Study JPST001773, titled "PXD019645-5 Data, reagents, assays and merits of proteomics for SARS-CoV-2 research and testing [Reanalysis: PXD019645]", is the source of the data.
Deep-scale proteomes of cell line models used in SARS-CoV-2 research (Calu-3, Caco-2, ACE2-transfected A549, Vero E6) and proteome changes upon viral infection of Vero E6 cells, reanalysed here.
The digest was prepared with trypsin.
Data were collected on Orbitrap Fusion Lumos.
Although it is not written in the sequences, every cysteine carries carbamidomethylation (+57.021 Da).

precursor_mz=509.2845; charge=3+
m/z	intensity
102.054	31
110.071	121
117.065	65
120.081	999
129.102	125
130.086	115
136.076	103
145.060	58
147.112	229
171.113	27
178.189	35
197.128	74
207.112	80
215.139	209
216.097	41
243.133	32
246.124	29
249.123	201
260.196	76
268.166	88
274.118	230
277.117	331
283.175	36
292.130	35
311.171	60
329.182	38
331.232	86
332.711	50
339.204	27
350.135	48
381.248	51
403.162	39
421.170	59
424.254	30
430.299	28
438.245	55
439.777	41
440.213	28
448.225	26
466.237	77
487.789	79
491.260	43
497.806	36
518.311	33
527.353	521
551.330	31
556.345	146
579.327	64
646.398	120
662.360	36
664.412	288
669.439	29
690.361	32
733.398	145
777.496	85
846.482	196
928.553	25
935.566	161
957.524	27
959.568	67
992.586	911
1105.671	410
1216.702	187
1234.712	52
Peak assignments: y1 +K (147.112), y2 +I (260.196), y3 +A (331.232), y4 +V (430.299), y5 +P (527.353), y6 +H (664.412), y6++ (332.711), y7 +I (777.496), y8++ +T (439.777), y9 +G (935.566), y10 +G (992.586), y11 +I (1105.671), y12 +E (1234.712), b2 +GS (145.060), b3 +F (292.130), b4 +E (421.170), y1-H2O (129.102), y1-NH3 (130.086), y10-H2O++ (487.789), y12-H2O (1216.702), b3-H2O (274.118), b4-H2O (403.162), a2 (117.065), internal IG (171.113), internal PV (197.128), internal TI (215.139), internal GGT (216.097), internal EI (243.133), internal FE-CO (249.123), internal PVA (268.166), internal FE (277.117), internal IGGT (329.182), internal PVAI (381.248), immonium E (102.054), immonium H (110.071), immonium F (120.081)
Proposed peptide: GSFEIGGTIHPVAIK [99%]
Chemical formula: C70H112N18O20 | Calculated monoisotopic mass: 1524.8300 Da | Precursor error: +1.1 ppm | Explained intensity: 79% | Bonds covered: 13 of 14 | Neutral mass: 1524.832 Da